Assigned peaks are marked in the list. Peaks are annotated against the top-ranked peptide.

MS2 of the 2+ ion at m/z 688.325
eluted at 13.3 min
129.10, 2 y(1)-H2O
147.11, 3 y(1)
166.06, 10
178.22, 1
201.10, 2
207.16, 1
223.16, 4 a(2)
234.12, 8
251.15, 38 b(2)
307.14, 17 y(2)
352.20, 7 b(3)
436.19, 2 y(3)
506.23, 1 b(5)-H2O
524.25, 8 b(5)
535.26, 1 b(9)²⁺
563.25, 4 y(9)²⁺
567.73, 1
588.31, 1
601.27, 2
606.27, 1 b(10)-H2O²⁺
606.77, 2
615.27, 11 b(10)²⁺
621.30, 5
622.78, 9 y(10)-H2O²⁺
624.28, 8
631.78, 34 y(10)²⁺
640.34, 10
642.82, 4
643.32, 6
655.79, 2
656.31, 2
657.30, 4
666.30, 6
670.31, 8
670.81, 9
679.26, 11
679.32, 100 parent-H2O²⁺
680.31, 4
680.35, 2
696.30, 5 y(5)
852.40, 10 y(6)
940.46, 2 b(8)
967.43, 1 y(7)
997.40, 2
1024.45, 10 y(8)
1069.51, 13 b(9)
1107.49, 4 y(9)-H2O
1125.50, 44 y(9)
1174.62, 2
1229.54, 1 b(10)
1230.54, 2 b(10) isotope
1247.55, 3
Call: IHTGDRPYEC[Carbamidomethyl]K
Reliability: secure
PTMs: carbamidomethylation on C10 | Calculated mass: 1374.6350 Da | Backbone bonds with an ion: 9 of 10 | Precursor neutral mass: 1374.635 Da | Order not shown by the fragments: P7-Y8

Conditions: Sample details: run type: standard. Note that fragmentation was by HCD. Source: synthetic peptides.